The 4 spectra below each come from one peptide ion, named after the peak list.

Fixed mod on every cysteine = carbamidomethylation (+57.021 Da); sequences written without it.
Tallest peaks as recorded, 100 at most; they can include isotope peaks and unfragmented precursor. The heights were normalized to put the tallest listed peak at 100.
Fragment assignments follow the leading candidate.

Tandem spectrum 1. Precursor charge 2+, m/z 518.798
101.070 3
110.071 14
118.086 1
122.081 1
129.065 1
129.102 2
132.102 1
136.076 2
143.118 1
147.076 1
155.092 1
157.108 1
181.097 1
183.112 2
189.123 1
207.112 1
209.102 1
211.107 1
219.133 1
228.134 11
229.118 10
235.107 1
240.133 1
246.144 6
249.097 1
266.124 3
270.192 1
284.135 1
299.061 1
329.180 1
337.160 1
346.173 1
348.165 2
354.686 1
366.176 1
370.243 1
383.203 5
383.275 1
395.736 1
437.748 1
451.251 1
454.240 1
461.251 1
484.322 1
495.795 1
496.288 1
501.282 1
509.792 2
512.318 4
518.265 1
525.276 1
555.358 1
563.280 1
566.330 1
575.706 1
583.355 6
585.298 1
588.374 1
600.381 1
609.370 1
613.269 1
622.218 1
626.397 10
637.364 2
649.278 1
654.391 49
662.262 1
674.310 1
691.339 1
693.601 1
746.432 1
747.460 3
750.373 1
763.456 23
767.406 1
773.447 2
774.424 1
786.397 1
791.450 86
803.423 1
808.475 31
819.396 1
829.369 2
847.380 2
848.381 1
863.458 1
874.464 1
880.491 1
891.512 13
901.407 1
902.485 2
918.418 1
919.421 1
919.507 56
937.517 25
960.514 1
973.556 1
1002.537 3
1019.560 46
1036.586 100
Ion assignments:
101.070: Imm-Q
110.071: Imm-H
118.086: y1
228.134: y2-18
229.118: y2-17
240.133: y4-17^2
246.144: y2
266.124: internal-HQ
270.192: b2
366.176: y3-17
383.203: y3
451.251: b8-18^2
496.288: y4
509.792: precursor-18^2
626.397: a6
637.364: b6-17
654.391: b6
750.373: y7-17
763.456: a7
767.406: y7
774.424: b7-17
791.450: b7
863.458: y8-17
880.491: y8
891.512: a8
902.485: b8-17
919.507: b8
1036.586: precursor
Best match: RLEAAIHQV, confident

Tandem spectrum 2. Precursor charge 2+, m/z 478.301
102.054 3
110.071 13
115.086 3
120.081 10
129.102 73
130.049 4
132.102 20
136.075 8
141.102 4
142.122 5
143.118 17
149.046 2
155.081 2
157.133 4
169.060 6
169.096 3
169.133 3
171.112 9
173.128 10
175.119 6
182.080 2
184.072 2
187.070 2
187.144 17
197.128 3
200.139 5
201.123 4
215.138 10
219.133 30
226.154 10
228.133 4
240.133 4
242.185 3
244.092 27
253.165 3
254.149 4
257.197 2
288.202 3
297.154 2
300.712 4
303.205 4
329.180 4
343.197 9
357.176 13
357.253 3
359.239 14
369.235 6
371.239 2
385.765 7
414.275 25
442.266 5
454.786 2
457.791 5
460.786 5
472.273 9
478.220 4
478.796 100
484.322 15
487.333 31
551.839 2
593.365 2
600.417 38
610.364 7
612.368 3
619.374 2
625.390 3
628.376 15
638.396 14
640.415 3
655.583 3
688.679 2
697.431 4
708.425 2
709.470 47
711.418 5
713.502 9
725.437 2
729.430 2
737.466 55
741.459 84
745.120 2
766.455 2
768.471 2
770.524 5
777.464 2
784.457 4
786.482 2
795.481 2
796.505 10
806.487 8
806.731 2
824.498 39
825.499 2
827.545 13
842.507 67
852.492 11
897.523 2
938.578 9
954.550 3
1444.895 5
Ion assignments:
132.102: y1
155.081: internal-PG
187.144: a2
197.128: b2-18
201.123: y2-18
215.138: b2
219.133: y2
254.149: internal-PGV
369.235: b7^2
371.239: internal-TLR
472.273: y5
484.322: b4
610.364: y6-18
628.376: y6
638.396: b6
709.470: a7
737.466: b7
741.459: y7
796.505: a8
806.487: b8-18
824.498: b8
825.499: b8 isotope
842.507: y8
Best match: LTLRPGVSL, confident

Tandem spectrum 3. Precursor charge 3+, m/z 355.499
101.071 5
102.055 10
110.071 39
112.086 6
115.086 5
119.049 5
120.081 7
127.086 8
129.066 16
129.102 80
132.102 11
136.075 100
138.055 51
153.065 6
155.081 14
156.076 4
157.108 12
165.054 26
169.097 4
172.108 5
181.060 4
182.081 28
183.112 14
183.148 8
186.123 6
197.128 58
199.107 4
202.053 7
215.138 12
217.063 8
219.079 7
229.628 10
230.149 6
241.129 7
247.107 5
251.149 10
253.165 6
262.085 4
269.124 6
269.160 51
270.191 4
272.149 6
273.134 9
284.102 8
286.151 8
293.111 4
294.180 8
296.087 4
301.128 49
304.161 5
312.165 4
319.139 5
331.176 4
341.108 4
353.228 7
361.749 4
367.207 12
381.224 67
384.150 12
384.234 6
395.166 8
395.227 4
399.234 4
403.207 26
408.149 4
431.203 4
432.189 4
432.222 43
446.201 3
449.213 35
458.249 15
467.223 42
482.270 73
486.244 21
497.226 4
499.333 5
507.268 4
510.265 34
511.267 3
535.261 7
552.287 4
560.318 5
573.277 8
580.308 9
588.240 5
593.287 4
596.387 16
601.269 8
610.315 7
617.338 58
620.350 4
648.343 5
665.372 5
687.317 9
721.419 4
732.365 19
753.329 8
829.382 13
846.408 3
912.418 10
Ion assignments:
110.071: Imm-H
132.102: y1
136.075: Imm-Y
155.081: b2-64
219.079: b2
251.149: y2-18
269.124: b3-64
269.160: y2
272.149: y4-17^2
384.150: b4-64
432.222: y3
486.244: internal-GKYH
497.226: y8^2
560.318: y4
617.338: y5
732.365: y6
829.382: y7-17
846.408: y7
Best match: AM[Oxidation]NDGKYHL, confident

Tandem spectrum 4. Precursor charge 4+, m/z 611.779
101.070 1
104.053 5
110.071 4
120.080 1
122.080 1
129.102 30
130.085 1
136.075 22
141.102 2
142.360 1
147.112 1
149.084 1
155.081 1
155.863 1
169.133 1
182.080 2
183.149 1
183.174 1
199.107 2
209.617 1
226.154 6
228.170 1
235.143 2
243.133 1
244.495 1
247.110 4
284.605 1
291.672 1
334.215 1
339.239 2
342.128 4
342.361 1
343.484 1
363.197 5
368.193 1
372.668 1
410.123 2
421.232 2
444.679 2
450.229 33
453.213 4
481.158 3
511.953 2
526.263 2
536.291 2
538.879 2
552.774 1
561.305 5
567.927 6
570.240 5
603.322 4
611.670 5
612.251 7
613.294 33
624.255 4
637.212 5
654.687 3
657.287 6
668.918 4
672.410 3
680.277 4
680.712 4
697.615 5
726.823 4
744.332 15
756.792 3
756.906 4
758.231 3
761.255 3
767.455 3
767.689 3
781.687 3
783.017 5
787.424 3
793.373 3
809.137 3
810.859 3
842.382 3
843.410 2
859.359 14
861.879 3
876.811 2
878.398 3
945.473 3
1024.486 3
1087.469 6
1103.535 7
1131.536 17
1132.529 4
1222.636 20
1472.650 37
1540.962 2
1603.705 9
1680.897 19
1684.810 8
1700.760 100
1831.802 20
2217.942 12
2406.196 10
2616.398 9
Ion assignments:
101.070: Imm-Q
104.053: Imm-M
110.071: Imm-H
136.075: Imm-Y
226.154: b2
339.239: b3
342.128: internal-PED
363.197: y3
372.668: y6^2
450.229: y4
453.213: b12^3
570.240: internal-PEDID
657.287: y11^2
744.332: y6
783.017: y20^3
793.373: b14^2
859.359: y7
1087.469: y9
1103.535: a10
1131.536: b10
1472.650: b13
1700.760: b15
1831.802: b16
Best match: PKLMDHGQSHPEDIDMYSTRS, confident

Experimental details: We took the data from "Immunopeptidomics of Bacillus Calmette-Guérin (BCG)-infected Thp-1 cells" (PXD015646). The study looks for mycobacterial peptides presented by HLA molecules on THP-1 macrophages infected with BCG, to find new tuberculosis vaccine antigens. HLA class I (W6/32) peptides were eluted from infected cells under several conditions (live or heat-killed BCG, with or without IFN-gamma plus anti-IL10, harvested at 1 or 7 days). Each sample was split into two HPLC fraction pools. Proteolytic digestion was not part of the sample preparation. Data acquired on Orbitrap Fusion Lumos.